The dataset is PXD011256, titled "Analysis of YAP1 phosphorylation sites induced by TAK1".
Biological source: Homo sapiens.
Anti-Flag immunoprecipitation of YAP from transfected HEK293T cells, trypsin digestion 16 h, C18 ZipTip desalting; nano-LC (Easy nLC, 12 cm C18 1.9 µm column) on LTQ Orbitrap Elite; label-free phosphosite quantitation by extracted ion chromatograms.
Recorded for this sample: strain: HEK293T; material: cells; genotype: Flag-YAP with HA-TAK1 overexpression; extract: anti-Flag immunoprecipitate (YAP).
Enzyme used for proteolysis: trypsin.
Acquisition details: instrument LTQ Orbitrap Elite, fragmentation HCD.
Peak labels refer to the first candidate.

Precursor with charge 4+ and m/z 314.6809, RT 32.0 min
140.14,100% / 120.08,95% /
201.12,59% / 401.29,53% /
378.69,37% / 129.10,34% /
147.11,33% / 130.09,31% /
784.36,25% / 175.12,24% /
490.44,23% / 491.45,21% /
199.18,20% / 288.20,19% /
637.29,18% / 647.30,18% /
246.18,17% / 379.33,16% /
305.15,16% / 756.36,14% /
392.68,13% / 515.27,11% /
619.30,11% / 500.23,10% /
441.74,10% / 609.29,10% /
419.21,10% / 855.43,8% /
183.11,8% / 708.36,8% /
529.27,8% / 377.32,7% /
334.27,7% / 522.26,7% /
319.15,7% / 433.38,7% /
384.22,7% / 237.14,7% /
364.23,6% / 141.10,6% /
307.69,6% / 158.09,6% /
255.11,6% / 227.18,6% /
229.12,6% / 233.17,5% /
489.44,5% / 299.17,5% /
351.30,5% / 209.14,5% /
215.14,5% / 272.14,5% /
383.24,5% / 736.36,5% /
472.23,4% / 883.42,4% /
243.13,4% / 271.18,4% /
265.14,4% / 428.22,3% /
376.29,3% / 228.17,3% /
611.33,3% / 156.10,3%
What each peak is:
- 147.11: y1
- 246.18: y2
- 383.24: y3
- 611.33: y5
- 384.22: y6 2+
- 441.74: y7 2+
- 515.27: y8 2+
- 227.18: b2
- 129.10: y1-H2O
- 130.09: y1-NH3
- 228.17: y2-H2O
- 199.18: a2
- 419.21: internal-FDR
- 500.23: internal-DRPM
- 522.26: internal-RPMH
- 120.08: imm F
Best match: LLFDRPMHVK (99%)
Mods: none | Theoretical neutral mass: 1254.6907 Da | Precursor mass error: +3.0 ppm | Cleavages seen: 7 of 9 | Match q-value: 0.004 | Protein: Heterogeneous nuclear ribonucleoprotein M (HNRNPM, P52272) | Residues: 268-277 | Species: Homo sapiens | Precursor neutral mass: 1254.694 Da | Order taken from the database: P6-M7